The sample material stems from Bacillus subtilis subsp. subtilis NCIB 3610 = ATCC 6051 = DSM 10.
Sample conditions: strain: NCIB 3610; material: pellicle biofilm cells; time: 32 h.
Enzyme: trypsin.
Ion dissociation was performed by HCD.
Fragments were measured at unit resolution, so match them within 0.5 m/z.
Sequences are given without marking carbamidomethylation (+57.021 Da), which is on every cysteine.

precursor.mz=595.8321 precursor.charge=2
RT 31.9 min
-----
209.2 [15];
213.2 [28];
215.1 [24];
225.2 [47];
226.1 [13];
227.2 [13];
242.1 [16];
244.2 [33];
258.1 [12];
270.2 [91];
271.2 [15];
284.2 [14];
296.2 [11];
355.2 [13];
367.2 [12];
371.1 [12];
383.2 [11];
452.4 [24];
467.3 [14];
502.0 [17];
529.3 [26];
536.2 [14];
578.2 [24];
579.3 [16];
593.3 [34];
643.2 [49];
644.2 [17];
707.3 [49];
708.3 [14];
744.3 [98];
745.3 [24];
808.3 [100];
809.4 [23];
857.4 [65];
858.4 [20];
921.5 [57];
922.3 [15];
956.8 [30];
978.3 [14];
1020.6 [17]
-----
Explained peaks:
- y4, 536.2
- y5 +G, 593.3
- y6 +N, 707.3
- y7 +T, 808.3
- y8 +L, 921.5
- y9 +V, 1020.6
- b3 +VAV, 270.2
- b4 +L, 383.2
- y8-H2O^2, 452.4
- a3, 242.1
- a4, 355.2
- y6 M+1, 708.3
- y7 M+1, 809.4
- y8 M+1, 922.3
Possible peptides:
1) VAVLTNGTLM(+15.99)R | 99%
Chemical formula: C50H91N15O16S | Bond coverage: 6 of 10 | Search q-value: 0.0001 | From protein: Antilisterial bacteriocin subtilosin biosynthesis protein AlbA (albA, P71011) | Position in protein: 195-205 | Organism: Bacillus subtilis | Order not fixed by the main ion series: V1-A2, T8-R11